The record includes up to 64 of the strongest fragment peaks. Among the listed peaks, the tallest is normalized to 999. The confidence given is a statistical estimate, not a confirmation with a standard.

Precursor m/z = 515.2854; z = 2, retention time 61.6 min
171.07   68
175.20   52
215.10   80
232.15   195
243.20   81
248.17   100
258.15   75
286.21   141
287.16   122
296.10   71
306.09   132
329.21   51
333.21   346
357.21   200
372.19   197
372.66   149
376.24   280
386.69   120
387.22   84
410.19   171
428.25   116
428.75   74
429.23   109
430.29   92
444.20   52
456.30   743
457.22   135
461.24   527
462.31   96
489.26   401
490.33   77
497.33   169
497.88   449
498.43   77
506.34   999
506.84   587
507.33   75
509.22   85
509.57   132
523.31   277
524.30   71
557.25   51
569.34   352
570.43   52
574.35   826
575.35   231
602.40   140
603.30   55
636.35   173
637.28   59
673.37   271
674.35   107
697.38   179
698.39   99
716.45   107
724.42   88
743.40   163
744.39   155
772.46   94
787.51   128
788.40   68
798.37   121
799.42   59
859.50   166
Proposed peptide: GIDAVLQTGR
P(correct): 99%
Elemental formula: C43H76N14O15
Monoisotopic mass: 1028.5615 Da
Intensity explained: 53%
Backbone bonds with an ion: 8 of 9
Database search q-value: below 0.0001
Source protein: Carbohydrate kinase PfkB domain-containing protein (AB1Y20_014760, A0AB34IE74)
Protein positions: 183-192
Measured neutral mass: 1028.556 Da
Order taken from the database: G1-I2
Annotation:
- 175.20: y1
- 232.15: y2
- 333.21: y3
- 461.24: y4
- 574.35: y5
- 673.37: y6
- 859.50: y8
- 171.07: b2
- 286.21: b3
- 357.21: b4
- 456.30: b5
- 569.34: b6
- 697.38: b7
- 798.37: b8
- 215.10: y2-NH3
- 444.20: y4-NH3
- 557.25: y5-NH3
- 258.15: a3
- 329.21: a4
- 506.34: parent-H2O(2+)
- 457.22: b5 13C
- 462.31: y4 13C
- 570.43: b6 13C
- 575.35: y5 13C
- 674.35: y6 13C
- 698.39: b7 13C
- 799.42: b8 13C

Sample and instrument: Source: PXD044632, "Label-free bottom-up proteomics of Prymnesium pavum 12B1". The sample was prepared from Prymnesium parvum. The sample: strain: 12B1; material: lyophilized cell pellet; extract: tryptic peptides (urea/SDS lysate). The enzyme used for digestion was trypsin. Spectra were recorded on Orbitrap Fusion using CID fragmentation. Fragment m/z values are accurate only to about 0.5.